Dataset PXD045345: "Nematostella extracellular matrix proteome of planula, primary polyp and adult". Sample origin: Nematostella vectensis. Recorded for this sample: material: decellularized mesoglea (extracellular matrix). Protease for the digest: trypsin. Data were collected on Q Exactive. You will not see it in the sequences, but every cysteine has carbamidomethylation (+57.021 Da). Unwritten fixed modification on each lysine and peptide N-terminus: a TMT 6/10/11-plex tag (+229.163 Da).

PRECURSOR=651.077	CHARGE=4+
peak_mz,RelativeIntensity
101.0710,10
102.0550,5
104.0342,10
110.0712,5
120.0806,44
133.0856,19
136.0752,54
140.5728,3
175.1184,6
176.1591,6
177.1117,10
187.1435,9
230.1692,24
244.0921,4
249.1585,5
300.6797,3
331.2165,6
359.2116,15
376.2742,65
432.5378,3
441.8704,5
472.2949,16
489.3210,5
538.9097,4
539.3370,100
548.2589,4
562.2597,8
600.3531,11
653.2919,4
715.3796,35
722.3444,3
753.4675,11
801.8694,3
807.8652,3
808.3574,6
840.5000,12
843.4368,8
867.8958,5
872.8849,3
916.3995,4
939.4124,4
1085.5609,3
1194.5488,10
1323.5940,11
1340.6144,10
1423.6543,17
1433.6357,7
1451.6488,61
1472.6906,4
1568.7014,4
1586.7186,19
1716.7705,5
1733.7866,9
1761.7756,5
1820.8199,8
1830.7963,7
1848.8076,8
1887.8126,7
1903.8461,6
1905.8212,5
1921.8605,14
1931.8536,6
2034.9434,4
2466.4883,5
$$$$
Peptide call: ELQDQLEAEQYFSTLYK with a potassium ion in place of a proton (+37.956 Da) (unlocalised) - 0.90
Protein: Uncharacterized protein (NEMVEDRAFT_v1g134994, A7SW91) | Residues: 127-143 | Species: Nematostella vectensis | Neutral mass: 2600.279 Da
Peaks accounted for: 539.34 -> y2 | 376.27 -> y1 | 1451.65 -> b10 | 136.08 -> imm. Y | 120.08 -> imm. F | 715.38 -> b4 | 230.17 -> intact tag | 1423.65 -> a10 | 472.29 -> b2 | 359.21 -> b1 | 840.50 -> y5 | 600.35 -> b3 | 753.47 -> y4 | 1323.59 -> b9 | 101.07 -> imm. Q | 1194.55 -> b8 | 1733.79 -> a12 | 843.44 -> b5 | 1848.81 -> b13 | 1820.82 -> a13 | 1433.64 -> b10-H2O | 1830.80 -> b13-H2O | 331.22 -> a1 | 1931.85 -> b14-H2O | 102.06 -> imm. E | 1761.78 -> b12 | 244.09 -> int. QD